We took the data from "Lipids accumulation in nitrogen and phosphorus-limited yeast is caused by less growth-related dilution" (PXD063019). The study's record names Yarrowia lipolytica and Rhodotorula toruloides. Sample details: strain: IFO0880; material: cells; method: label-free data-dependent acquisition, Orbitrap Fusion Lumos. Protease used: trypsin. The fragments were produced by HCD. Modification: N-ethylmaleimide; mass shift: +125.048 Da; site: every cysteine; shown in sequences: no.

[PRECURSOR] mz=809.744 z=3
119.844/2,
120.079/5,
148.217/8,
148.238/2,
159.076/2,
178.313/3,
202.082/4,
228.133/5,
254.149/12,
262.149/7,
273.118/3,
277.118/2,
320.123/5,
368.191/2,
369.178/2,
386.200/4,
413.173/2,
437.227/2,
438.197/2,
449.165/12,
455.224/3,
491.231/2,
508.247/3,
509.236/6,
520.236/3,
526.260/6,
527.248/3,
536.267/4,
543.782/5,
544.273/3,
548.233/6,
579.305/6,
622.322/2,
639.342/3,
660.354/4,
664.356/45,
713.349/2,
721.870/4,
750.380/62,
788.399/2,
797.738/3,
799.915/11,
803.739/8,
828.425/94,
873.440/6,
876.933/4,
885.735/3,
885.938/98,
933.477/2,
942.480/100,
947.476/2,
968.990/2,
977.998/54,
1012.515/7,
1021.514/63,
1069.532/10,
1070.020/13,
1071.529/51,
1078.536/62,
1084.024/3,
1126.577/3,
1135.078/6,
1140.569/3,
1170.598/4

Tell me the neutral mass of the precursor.
Taking the proton mass 1.00728 off the m/z and then multiplying by 3 gives 2426.210 Da.

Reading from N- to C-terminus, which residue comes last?
Arginine, R.

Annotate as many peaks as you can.
262.15 = y2, 873.44 = y8, 437.23 = y8++, 543.78 = y10++, 579.31 = y11++, 664.36 = y13++, 721.87 = y14++, 750.38 = y15++, 799.92 = y16++, 828.43 = y17++, 885.94 = y18++, 942.48 = y19++, 978.00 = y20++, 1021.51 = y21++, 1078.54 = y22++, 1135.08 = y23++, 159.08 = b2, 386.20 = b4, 544.27 = b6, 1012.52 = y9-NH3, 1069.53 = y10-NH3, 1140.57 = y11-NH3, 876.93 = y18-H2O++, 933.48 = y19-H2O++, 968.99 = y20-H2O++, 1070.02 = y22-NH3++, 254.15 = b3-H2O, 368.19 = b4-H2O, 369.18 = b4-NH3, 455.22 = b5-H2O, 526.26 = b6-H2O, 527.25 = b6-NH3, 639.34 = b7-H2O, 803.74 = prec-H2O+++, 202.08 = internal NS, 228.13 = internal IN, 273.12 = internal NSA

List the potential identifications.
  GTINSALDGVGDGIAGRPQGTVESR (very strong, 99%)

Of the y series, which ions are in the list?
y2, y8, y10, y11, y13, y14, y15, y16, y17, y18, y19, y20, y21, y22 and y23.